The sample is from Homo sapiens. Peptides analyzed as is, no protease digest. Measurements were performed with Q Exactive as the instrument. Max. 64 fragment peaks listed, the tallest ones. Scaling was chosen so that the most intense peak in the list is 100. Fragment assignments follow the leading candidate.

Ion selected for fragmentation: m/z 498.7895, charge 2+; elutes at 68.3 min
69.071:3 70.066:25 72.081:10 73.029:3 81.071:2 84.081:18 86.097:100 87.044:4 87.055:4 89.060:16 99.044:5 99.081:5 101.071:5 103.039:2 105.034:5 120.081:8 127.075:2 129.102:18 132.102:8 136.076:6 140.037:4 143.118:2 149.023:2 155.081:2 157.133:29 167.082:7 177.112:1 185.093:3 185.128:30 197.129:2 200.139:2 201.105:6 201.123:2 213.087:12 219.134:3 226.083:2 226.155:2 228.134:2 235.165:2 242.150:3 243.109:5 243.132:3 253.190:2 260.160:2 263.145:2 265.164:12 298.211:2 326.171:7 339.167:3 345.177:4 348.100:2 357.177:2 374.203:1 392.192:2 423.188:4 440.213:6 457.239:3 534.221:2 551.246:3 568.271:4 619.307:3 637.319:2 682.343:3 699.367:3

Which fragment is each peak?
L/I immonium	86.097
b2	185.128
a2	157.133
P immonium	70.066
internal-PD	213.087
y1	132.102
internal-IPD	326.171
internal-PDLN	440.213
internal-NQ	243.109
Q immonium	101.071
N immonium	87.055
internal-PDLNQ	568.271
y2-NH3	243.132
y6-NH3	682.343
y2-H2O	242.150
y6	699.367
internal-PD-CO	185.093
b3	298.211
y2	260.160
internal-LN	228.134
y3-NH3	357.177
internal-LN-CO	200.139
y3	374.203

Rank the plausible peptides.
1) ALIPDLNQI	95%

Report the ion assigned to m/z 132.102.
The signal at m/z 132.102 is annotated y1: the last residue (I), charge 1+.